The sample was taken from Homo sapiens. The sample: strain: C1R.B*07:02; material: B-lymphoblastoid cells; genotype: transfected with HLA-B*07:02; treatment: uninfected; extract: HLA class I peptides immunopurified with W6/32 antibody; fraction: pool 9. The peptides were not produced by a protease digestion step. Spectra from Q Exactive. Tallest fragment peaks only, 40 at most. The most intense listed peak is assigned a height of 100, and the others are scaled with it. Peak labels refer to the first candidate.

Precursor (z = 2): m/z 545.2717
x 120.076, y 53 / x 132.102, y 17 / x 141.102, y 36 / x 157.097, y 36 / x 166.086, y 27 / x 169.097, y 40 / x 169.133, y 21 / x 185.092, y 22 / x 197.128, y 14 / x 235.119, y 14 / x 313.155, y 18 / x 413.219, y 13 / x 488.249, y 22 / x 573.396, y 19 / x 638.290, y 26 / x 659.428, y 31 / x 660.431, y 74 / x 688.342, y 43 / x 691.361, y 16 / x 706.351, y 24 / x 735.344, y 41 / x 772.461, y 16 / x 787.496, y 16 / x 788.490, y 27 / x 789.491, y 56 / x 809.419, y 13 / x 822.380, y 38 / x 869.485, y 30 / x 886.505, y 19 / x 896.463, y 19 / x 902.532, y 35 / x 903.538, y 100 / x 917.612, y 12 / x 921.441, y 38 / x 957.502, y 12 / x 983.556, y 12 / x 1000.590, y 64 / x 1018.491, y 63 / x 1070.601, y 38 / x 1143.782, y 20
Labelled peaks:
y1 +F: 166.086
y2 +F: 313.155
y5 +HST: 638.290
y6 +P: 735.344
y7 +S: 822.380
y8 +V: 921.441
y9 +P: 1018.491
b2 +AP: 169.097
a2: 141.102
Putative peptide: APVSPHSTFF
Estimated probability: 99%
Mods: none
Chemical formula: C52H72N12O14
Error: -0.2 ppm
Matched intensity: 26%
Cleavages seen: 7 of 9
Protein match: Suppressor of cytokine signaling 5 (SOCS5, O75159)
Protein positions: 238-247
Taxon: Homo sapiens
Neutral mass: 1088.529 Da
Residues whose order the peaks leave open: H6-T8